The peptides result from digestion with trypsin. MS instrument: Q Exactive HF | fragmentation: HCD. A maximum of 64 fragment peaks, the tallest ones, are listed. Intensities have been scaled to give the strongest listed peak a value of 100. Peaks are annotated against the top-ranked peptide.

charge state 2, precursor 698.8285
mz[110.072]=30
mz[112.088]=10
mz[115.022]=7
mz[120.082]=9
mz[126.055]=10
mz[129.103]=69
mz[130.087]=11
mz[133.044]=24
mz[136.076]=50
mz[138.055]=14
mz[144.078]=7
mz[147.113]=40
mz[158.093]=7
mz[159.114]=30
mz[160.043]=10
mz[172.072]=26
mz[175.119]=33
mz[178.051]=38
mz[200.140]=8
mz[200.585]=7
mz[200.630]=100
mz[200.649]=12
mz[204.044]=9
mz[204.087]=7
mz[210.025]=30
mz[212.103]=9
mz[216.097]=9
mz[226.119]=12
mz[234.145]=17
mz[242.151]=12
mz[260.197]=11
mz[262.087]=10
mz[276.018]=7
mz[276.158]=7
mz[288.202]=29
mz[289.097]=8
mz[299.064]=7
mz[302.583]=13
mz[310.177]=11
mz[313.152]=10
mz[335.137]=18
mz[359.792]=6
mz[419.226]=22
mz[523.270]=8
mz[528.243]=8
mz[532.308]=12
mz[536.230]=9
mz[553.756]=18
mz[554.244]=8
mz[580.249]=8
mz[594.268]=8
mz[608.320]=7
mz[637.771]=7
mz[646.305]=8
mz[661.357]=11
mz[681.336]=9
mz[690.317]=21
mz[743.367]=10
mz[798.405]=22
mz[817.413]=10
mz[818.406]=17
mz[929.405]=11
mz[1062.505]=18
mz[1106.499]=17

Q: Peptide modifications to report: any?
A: None to report.

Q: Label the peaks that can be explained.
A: 129.103 y1-H2O, 136.076 imm(Y), 147.113 y1, 110.072 imm(H), 172.072 b2, 419.226 y4, 798.405 y7, 690.317 parent-NH3(2+), 335.137 b3, 234.145 y2, 532.308 y5, 130.087 y1-NH3, 661.357 y6, 144.078 a2

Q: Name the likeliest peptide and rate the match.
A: NGYTYHEIGQSK
ID confidence: very high, 99%

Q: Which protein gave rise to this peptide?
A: BTB domain-containing protein (GEV33_013161, A0A8J6H7Q3), residues 1050 to 1061.